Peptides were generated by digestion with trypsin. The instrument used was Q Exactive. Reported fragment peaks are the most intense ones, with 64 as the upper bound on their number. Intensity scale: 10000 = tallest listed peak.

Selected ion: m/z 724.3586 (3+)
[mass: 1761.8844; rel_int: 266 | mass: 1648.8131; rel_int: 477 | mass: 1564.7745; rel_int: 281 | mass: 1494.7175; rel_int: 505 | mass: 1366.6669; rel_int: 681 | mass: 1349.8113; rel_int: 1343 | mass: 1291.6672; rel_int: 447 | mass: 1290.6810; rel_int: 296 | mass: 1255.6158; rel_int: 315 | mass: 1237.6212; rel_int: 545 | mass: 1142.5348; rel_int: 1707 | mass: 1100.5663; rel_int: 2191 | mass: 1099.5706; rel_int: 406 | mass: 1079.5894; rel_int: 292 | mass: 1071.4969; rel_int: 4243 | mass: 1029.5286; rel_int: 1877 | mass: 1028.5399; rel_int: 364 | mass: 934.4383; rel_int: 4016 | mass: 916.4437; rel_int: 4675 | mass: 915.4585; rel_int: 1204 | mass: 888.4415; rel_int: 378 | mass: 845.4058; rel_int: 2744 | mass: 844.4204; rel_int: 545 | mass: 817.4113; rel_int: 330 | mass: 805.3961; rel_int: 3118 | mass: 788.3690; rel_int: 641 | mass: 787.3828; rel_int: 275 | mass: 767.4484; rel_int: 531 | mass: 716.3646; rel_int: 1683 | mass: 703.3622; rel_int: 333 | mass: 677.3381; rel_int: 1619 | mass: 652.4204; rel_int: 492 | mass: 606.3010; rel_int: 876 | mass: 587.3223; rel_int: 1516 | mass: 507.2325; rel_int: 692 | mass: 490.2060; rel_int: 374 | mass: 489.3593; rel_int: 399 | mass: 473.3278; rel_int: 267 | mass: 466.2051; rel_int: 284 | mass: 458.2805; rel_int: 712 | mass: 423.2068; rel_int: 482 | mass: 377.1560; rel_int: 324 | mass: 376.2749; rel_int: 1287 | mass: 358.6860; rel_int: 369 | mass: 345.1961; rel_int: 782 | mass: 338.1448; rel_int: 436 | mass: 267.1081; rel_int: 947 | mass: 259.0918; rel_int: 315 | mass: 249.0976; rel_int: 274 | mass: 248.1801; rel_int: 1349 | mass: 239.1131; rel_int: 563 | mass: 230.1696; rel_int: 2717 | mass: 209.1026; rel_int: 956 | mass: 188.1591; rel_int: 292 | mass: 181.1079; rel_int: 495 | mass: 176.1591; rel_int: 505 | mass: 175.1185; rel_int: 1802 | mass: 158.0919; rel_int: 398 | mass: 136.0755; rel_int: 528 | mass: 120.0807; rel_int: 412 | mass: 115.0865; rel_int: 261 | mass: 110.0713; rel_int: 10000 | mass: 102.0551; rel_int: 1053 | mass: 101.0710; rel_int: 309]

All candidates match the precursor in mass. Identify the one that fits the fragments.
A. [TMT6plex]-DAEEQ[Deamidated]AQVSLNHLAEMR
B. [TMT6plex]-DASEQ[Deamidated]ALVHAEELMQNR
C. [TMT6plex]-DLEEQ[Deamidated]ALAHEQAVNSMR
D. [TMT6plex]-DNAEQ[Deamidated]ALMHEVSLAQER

Candidate C. Match counts for b and y ions: 2 for A, 2 for B, 20 for C and 5 for D.

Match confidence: confident
Ion assignments: 101.0710 = immonium Q, 102.0551 = immonium E, 110.0713 = immonium H, 158.0919 = y1-17, 175.1185 = y1, 181.1079 = int(AH-28), 209.1026 = int(AH), 230.1696 = tag ion, 239.1131 = int(HE-28), 249.0976 = int(HE-18), 259.0918 = int(EE), 267.1081 = int(HE), 338.1448 = int(AHE), 345.1961 = b1, 458.2805 = b2, 466.2051 = int(AHEQ), 490.2060 = y4-17, 507.2325 = y4, 587.3223 = b3, 606.3010 = y5, 677.3381 = y6, 716.3646 = b4, 787.3828 = y7-18, 788.3690 = y7-17, 805.3961 = y7, 817.4113 = a5, 845.4058 = b5, 916.4437 = b6, 934.4383 = y8, 1029.5286 = b7, 1071.4969 = y9, 1100.5663 = b8, 1142.5348 = y10, 1237.6212 = b9, 1255.6158 = y11, 1366.6669 = b10, 1494.7175 = b11